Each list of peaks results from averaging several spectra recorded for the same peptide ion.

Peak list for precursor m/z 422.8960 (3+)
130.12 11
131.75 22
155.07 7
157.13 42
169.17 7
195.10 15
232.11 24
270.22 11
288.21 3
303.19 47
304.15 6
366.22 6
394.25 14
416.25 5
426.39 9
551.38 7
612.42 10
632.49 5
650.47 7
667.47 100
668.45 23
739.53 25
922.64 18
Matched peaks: 270.22 y5^2 | 667.47 y7 | 426.39 y9^2 | 416.25 b4 | 157.13 y1-H2O | 650.47 y7-NH3 | 922.64 y10 or b10 | 668.45 y7 isotope
Leading candidate: LC(+57.02)AALAGAGHAVR (confidence 0.90)
Modifications: carbamidomethylation on C2 | Calculated mass: 1265.6663 Da | Intensity explained: 50%

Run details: Species sampled: Zea mays. Ions fragmented via HCD. Expect fragment mass errors of up to 0.5 m/z.